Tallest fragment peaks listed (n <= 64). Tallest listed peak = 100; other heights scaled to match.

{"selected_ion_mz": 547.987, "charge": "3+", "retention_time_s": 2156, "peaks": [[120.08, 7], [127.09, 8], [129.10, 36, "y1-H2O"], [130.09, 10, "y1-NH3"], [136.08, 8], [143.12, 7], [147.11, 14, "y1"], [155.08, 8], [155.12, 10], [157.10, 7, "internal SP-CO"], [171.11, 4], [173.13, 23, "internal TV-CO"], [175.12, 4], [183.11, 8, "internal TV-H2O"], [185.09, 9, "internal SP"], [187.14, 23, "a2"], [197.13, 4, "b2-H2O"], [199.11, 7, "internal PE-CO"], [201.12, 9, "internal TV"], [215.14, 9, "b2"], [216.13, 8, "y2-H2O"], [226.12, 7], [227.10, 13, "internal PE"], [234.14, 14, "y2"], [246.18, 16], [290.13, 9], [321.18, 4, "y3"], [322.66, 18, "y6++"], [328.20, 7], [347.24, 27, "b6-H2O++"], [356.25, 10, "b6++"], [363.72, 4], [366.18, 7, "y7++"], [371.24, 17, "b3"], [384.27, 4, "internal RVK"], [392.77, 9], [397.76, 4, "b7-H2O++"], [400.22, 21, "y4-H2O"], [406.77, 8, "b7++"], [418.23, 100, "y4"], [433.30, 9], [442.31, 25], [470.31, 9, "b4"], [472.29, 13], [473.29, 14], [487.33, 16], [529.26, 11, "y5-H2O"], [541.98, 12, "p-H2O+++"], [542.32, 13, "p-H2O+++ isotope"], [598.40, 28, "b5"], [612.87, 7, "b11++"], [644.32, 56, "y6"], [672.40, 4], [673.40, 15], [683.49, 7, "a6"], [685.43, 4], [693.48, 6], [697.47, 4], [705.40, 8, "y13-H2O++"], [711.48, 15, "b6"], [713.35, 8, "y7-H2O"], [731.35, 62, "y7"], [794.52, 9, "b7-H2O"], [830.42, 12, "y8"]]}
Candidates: {"TLRVKLTVSPEPSSK": "near certain, 99%"}
Modified residues: none
Share of listed intensity explained: 75%
Bond coverage: 12 of 14
Source protein: Protein naked cuticle homolog 2 (NKD2, Q969F2)
Precursor neutral mass: 1640.939 Da
Residues the ladder does not order: T1-L2, P10-E11

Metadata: Derived from Homo sapiens. Proteolytic enzyme: trypsin. The technique used to fragment the peptides was HCD.